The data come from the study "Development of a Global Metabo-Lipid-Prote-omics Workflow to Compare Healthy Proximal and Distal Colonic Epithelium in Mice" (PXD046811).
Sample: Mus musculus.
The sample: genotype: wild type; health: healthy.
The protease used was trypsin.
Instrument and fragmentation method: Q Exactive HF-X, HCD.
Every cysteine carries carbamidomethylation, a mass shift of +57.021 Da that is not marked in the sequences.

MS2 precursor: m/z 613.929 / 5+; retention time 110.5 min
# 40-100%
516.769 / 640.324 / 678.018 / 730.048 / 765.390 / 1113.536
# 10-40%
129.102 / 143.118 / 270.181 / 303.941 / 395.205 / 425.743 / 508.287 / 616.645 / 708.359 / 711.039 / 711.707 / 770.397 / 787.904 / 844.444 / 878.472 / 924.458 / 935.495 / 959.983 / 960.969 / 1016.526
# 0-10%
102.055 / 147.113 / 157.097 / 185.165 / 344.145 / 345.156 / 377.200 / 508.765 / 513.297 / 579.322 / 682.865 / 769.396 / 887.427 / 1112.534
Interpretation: VSHALAEGLGVIACIGEKLDEREAGITEK
Assignment confidence: good
Mods: only the fixed ones
Explained intensity: 76%
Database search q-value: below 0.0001
From protein: Triosephosphate isomerase (Tpi1, P17751)
Organism: Mus musculus
Measured neutral mass: 3064.609 Da
Marked peaks: [(102.055, "Imm-E"), (129.102, "y1-H2O"), (147.113, "y1"), (157.097, "GV internal"), (270.181, "LGV internal"), (377.200, "y3"), (395.205, "b4"), (508.287, "b5"), (516.769, "y9^2"), (579.322, "b6"), (616.645, "y16^3"), (640.324, "y17^3"), (678.018, "y18^3"), (708.359, "b7"), (711.039, "y19^3"), (730.048, "y20^3"), (765.390, "b8"), (787.904, "y14^2"), (844.444, "y15^2"), (878.472, "b9"), (924.458, "y16^2"), (935.495, "b10"), (959.983, "y17^2"), (1016.526, "y18^2")]